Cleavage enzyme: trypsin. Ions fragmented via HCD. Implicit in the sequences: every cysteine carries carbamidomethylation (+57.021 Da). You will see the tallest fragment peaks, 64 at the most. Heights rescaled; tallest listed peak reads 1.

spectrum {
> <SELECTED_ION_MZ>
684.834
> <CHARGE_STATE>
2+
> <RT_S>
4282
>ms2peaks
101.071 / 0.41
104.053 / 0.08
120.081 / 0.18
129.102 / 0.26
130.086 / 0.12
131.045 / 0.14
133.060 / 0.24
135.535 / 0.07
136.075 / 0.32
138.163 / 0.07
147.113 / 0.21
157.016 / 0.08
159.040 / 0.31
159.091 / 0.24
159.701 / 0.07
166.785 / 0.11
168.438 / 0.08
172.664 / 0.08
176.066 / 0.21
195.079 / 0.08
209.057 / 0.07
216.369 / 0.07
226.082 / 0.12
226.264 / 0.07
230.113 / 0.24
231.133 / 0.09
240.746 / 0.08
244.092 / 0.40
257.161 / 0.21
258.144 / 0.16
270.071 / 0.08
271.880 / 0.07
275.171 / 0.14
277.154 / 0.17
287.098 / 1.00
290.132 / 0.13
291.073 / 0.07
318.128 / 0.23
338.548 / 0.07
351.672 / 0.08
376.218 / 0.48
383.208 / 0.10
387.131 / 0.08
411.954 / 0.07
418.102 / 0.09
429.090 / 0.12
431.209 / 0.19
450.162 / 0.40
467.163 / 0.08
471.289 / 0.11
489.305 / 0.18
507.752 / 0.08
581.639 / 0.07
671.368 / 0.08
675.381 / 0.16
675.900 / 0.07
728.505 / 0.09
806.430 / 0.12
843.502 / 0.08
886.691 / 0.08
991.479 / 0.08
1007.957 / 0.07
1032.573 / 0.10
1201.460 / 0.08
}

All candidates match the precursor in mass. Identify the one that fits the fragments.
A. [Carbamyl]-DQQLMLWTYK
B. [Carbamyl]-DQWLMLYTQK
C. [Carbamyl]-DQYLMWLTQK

(C)
Matching b and y ions: 3 for A, 5 for B and 9 for C.

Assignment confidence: almost certain
Fragment matches: 147.113 y1 | 275.171 y2 | 376.218 y3 | 489.305 y4 | 675.381 y5 | 806.430 y6 | 159.040 b1 | 287.098 b2 | 450.162 b3 | 129.102 y1-H2O | 130.086 y1-NH3 | 257.161 y2-H2O | 258.144 y2-NH3 | 471.289 y4-H2O | 270.071 b2-NH3 | 131.045 a1 | 230.113 internal-TQ | 277.154 internal-YL | 290.132 internal-MW-CO | 318.128 internal-MW | 431.209 internal-LMW | 101.071 imm. Q | 104.053 imm. M | 136.075 imm. Y | 159.091 imm. W